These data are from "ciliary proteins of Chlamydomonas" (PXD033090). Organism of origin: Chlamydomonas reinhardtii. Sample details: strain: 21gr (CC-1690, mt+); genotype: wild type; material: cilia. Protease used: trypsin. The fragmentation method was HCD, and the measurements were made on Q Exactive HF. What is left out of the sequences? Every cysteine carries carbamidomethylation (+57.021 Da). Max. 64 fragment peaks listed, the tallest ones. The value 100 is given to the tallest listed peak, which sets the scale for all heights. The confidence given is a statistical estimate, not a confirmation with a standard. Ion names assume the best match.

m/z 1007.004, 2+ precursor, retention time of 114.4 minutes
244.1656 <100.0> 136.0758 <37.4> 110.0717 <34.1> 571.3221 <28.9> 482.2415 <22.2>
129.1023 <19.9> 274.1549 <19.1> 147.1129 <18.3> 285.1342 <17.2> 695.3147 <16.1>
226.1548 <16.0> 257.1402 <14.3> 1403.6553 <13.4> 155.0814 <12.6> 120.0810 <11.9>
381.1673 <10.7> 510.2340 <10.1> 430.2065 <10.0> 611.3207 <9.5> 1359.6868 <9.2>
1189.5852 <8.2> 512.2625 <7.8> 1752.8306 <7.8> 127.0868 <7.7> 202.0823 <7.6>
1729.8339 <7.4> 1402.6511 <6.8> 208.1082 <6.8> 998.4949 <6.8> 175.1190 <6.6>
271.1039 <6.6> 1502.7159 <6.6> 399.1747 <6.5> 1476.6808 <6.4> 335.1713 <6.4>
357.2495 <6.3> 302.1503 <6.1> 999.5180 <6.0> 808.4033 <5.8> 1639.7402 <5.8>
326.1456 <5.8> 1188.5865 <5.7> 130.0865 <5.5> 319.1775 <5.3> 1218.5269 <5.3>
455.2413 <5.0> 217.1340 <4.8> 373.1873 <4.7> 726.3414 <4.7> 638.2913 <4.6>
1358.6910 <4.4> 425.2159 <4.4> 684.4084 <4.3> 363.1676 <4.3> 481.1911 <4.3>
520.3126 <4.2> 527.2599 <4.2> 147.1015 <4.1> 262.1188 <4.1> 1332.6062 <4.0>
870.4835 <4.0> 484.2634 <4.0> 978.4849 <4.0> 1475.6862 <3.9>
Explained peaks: F immonium 120.08, int PG-CO 127.09, y1-H2O 129.10, y1-NH3 130.09, Y immonium 136.08, y1 147.11, int PG 155.08, b2-H2O 208.11, y2-H2O 226.15, y2 244.17, int GPF 302.15, y3 357.25, b4-NH3 363.17, int PFQ 373.19, int GPFQ 430.21, int YTTD 481.19, b5-NH3 510.23, y4 520.31, b5 527.26, b6-NH3 638.29, b7-NH3 695.31, b8-NH3 808.40, precursor-NH3^2+ 998.49, y10 1188.59, y10 M+1 1189.59, y12 1358.69, b14-H2O 1475.69, b14-H2O M+1 1476.68, b15-NH3 1639.74
Proposed sequence: QPGPFQGISTYTTDYIPK [probable]
PTMs: none
Intensity explained: 53%
Protein: Uncharacterized protein (CHLRE_06g278194v5, A8J907)
Location: 414-431
Taxon: Chlamydomonas reinhardtii
Neutral mass: 2011.993 Da